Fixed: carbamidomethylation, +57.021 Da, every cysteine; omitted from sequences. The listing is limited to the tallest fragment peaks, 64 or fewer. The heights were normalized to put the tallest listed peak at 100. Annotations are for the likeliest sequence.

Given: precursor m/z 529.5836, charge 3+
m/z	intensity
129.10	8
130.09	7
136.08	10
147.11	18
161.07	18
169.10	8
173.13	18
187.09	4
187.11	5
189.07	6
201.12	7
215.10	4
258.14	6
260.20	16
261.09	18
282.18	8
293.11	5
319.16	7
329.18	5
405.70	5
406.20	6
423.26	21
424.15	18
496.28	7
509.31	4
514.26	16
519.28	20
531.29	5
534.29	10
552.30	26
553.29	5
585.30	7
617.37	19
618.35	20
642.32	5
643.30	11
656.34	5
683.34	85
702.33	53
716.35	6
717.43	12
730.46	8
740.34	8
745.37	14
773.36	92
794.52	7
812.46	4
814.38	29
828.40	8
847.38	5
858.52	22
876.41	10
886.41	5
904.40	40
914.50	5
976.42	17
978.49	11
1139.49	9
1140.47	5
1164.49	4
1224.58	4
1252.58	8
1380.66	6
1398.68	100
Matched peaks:
y_1-H2O	129.10
y_1-NH3	130.09
imm. Y	136.08
y_1	147.11
a_2	161.07
b_2	189.07
y_2	260.20
int(EY)	293.11
int(EYL)	406.20
y_3	423.26
int(MEY)	424.15
int(LRED)	514.26
y_4-H2O	534.29
y_4	552.30
y_10++	643.30
y_5	683.34
b_6	702.33
a_7	745.37
b_7	773.36
y_6	814.38
a_8	876.41
b_8	904.40
b_10	1164.49
y_11-H2O	1380.66
y_11	1398.68
Matches:
1) GMLREDAMMEYLK: 99%
Modifications: none; Molecular formula: C67H111N17O21S3; Calculated mass: 1585.7303 Da; Mass error: -0.8 ppm; Bonds covered: 9 of 12; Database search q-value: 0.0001; Measured neutral mass: 1585.729 Da; Stretches of unproven order: G1-M2, R4-D6

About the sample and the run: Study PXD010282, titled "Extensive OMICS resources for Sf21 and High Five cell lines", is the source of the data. Species in the dataset: Spodoptera frugiperda and Trichoplusia ni. The sample: strain: High Five; material: cells; extract: tryptic peptides, high pH reversed-phase prefractionated; method: MaxQuant Andromeda peak list, HCD FTMS. Digested with trypsin. Note that fragments of known charge are reported as if singly charged.